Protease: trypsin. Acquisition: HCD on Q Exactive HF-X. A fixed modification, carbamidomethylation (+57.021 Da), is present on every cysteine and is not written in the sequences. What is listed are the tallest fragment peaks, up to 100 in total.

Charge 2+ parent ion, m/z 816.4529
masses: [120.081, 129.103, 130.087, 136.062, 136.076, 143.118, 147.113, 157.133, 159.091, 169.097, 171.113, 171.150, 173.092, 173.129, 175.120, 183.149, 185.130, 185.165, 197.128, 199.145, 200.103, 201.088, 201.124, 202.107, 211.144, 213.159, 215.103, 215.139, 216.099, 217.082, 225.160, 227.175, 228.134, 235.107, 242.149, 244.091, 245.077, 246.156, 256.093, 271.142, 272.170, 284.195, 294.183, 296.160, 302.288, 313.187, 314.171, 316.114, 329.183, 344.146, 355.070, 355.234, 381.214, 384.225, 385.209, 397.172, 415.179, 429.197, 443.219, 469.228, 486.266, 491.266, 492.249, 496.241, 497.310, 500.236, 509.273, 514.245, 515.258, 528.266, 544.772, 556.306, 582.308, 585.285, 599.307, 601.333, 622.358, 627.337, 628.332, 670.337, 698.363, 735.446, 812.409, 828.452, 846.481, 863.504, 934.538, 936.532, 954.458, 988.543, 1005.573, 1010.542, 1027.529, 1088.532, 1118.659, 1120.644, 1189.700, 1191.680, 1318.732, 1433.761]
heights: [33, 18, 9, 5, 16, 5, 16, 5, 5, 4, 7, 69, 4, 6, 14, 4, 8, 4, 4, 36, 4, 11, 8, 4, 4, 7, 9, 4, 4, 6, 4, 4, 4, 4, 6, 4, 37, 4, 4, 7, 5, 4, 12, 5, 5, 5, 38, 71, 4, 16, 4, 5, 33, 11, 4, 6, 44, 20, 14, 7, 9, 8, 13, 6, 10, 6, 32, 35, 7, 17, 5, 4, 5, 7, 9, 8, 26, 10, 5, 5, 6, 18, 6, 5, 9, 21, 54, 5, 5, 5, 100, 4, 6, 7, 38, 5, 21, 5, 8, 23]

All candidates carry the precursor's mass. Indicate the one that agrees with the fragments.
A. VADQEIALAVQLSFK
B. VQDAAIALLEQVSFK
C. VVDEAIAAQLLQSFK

VVDEAIAAQLLQSFK, choice C. The b and y ion matches total 6 for A, 4 for B and 20 for C.

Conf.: 0.99
Fragment annotation: immonium F (120.081) | y1-H2O (129.103) | y1-NH3 (130.087) | y1 (147.113) | int AI-CO (157.133) | a2 (171.150) | int EA-CO (173.092) | int AI (185.130) | b2 (199.145) | int AQ (200.103) | int EA (201.088) | int VD (215.103) | int QS (216.099) | int DE-CO (217.082) | int LL (227.175) | int SF (235.107) | int QL (242.149) | int DE (245.077) | int AAQ (271.142) | y2 (294.183) | b3-H2O (296.160) | int AQL (313.187) | b3 (314.171) | int DEA (316.114) | int LQS (329.183) | int VDE (344.146) | int QLL (355.234) | y3 (381.214) | int IAAQ (384.225) | int EAIA (385.209) | int DEAI (429.197) | b4 (443.219) | y4-H2O (491.266) | y4-NH3 (492.249) | b5-H2O (496.241) | y4 (509.273) | b5 (514.245) | y5 (622.358) | b6 (627.337) | b7 (698.363) | y6 (735.446) | y7-NH3 (846.481) | y7 (863.504) | y8 (934.538) | y9-NH3 (988.543) | y9 (1005.573) | b10 (1010.542) | y10 (1118.659) | y11 (1189.700) | y12 (1318.732) | y13 (1433.761)